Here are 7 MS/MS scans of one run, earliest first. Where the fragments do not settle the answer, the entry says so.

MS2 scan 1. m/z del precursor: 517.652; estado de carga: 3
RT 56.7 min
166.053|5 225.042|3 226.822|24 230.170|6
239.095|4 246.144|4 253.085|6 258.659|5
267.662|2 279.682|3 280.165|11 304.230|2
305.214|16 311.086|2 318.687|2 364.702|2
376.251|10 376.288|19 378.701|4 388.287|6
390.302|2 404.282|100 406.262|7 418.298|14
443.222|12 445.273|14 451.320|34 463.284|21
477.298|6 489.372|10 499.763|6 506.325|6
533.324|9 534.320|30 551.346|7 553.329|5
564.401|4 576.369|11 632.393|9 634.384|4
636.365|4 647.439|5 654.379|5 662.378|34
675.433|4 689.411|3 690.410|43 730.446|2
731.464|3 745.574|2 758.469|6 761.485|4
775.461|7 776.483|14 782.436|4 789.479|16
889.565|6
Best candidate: [TMTpro]-ASAQLET[Dehydrated]IK[TMTpro] [85%]; or [TMTpro]-ASAQLE[Dehydrated]TIK[TMTpro] [5%]
Identified fragments (first sequence): 662.378 b4, 451.320 y1, 534.320 b3, 463.284 b2, 305.214 cleaved tag, 776.483 y4, 445.273 b2-H2O, 376.251 b1, 775.461 b5, 506.325 a3, 758.469 y4-H2O, 889.565 y5, 647.439 y3, 634.384 a4, 564.401 y2

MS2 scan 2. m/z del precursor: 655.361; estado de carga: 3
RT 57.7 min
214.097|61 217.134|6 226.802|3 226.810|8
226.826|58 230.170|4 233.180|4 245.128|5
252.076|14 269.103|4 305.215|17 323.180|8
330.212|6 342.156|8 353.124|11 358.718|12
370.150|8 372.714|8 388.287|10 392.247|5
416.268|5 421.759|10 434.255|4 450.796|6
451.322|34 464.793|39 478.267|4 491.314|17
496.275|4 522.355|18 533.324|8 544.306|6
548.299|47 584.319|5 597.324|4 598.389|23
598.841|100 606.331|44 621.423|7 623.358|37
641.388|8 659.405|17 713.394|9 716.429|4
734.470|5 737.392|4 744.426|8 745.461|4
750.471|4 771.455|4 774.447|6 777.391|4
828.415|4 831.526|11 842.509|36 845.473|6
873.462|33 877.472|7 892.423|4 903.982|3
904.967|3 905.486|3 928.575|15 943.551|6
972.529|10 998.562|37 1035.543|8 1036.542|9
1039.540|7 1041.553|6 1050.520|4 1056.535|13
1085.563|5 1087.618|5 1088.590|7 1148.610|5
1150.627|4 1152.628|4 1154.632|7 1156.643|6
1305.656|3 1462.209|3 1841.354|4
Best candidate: [TMTpro]-SVPAW[Dioxidation]LEADHAK[TMTpro] [40%]
Identified fragments: 451.322 y1, 522.355 y2, 491.314 b2, 305.215 cleaved tag, 659.405 b4, 972.529 b6-H2O, 641.388 b4-H2O, 877.472 b5, 845.473 y5, 330.212 y3++, 774.447 y4, 544.306 y7++, 392.247 b1, 1087.618 y7, 737.392 y10++, 1305.656 b9

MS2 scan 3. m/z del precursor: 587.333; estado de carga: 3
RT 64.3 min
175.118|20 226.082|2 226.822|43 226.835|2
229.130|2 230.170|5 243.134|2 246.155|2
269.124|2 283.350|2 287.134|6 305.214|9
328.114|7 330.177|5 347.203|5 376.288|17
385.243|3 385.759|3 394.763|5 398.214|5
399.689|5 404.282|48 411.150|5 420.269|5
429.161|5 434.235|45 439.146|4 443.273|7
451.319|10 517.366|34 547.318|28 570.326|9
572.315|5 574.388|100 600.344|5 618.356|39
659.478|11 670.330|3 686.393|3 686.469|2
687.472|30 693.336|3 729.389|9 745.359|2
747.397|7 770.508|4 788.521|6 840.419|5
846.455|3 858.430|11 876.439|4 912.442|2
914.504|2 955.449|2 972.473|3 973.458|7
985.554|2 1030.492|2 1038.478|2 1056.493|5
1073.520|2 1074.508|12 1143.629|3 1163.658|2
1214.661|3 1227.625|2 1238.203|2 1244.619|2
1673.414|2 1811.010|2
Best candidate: no peptide assigned

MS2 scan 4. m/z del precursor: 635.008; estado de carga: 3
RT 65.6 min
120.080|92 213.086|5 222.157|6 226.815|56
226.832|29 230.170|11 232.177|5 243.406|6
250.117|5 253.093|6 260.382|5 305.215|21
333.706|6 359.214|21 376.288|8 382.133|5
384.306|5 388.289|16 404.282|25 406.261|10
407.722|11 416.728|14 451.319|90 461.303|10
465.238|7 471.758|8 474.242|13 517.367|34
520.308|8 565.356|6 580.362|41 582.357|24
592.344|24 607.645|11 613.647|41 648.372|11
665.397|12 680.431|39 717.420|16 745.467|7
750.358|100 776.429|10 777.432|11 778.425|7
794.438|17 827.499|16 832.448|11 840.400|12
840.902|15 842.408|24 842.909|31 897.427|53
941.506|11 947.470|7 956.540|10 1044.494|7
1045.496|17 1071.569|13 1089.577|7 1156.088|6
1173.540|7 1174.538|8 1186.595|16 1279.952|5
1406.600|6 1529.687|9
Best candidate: [TMTpro]-VLYFEN[Deamidated]DHEK[TMTpro] [99%]
Identified fragments: 120.080 imm(F), 451.319 y1, 580.362 y2, 680.431 b3, 517.367 b2, 404.282 b1, 305.215 cleaved tag, 359.214 y3++, 717.420 y3, 827.499 b4, 1186.595 b7, 416.728 y4++, 474.242 y5++, 1071.569 b6, 407.722 y4-H2O++, 832.448 y4, 956.540 b5, 376.288 a1, 465.238 y5-H2O++, 947.470 y5, 253.093 DH internal, 382.133 DHE internal

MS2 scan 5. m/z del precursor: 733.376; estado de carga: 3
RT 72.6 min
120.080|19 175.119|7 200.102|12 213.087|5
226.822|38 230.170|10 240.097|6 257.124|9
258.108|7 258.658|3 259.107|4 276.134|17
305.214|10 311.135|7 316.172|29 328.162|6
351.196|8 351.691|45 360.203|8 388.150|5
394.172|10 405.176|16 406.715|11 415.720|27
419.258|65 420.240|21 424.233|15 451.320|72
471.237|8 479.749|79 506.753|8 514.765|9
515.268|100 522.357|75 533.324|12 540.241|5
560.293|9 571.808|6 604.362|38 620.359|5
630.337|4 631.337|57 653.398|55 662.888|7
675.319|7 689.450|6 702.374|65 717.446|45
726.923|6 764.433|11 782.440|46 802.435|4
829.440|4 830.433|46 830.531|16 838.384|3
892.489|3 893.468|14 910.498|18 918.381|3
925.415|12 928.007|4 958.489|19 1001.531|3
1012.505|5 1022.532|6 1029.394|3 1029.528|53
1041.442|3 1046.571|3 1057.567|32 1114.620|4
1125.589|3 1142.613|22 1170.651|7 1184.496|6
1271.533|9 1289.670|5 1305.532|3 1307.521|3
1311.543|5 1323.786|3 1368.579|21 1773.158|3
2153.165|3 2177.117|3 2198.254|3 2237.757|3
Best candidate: [TMTpro]-N[Deamidated]LALLPSGSDSYDTFHR [95%]
Identified fragments: 717.446 b4, 604.362 b3, 1368.579 y12, 420.240 b1, 120.080 imm(F), 830.531 b5, 925.415 y7, 533.324 b2, 305.214 cleaved tag, 560.293 y4, 1271.533 y11, 175.119 y1, 675.319 y5, 689.450 a4, 1184.496 y10, 1012.505 b16++, 838.384 y6

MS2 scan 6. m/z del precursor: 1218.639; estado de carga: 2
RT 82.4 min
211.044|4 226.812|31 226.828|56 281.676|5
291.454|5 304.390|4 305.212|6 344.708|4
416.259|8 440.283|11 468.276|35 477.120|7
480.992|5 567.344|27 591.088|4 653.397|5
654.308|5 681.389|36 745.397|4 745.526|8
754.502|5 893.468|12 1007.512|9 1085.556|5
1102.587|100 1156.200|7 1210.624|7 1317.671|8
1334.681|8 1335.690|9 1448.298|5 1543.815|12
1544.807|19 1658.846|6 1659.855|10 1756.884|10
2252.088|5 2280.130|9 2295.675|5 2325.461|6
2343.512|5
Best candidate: [TMTpro]-YVNPN[Deamidated]NIVDPYSPLELAGR [90%]
Identified fragments: 1102.587 y10, 681.389 b3, 468.276 b1, 567.344 b2, 1544.807 y14 isotope, 1543.815 y14, 893.468 b5, 440.283 a1, 1659.855 y15 isotope, 1335.690 b9 isotope, 1007.512 b6, 1317.671 b9-NH3, 1334.681 b9, 416.259 y4, 305.212 cleaved tag, 1658.846 y15, 1085.556 y10-NH3, 653.397 a3, 654.308 PN[Deamidated]NIVD internal

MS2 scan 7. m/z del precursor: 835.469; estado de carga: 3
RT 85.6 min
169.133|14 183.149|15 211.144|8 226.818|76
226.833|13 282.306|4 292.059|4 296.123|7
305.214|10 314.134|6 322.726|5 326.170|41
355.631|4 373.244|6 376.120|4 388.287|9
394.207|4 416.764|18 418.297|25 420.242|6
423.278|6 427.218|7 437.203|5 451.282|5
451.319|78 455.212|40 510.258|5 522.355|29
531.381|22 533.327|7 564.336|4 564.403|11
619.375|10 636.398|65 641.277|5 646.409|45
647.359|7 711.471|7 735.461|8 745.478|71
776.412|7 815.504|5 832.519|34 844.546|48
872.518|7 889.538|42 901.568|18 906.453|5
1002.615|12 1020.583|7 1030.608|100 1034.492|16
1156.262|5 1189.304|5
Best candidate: [TMTpro]-IIN[Deamidated]VVGEPIDEMGPVNAK[TMTpro] [99%]
Identified fragments: 1030.608 b7, 451.319 y1, 745.478 b4, 636.398 y3, 844.546 b5, 646.409 b3, 889.538 y6, 326.170 PID internal, 455.212 EPID internal, 832.519 y5, 522.355 y2, 418.297 b1, 531.381 b2, 416.764 y5++, 901.568 b6, 183.149 PI-CO internal, 1002.615 a7, 305.214 cleaved tag, 619.375 y3-NH3, 735.461 y4, 211.144 PI internal, 872.518 y6-NH3, 1020.583 y7, 376.120 DEM internal

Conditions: The digestion used trypsin. MS used: Orbitrap Fusion Lumos.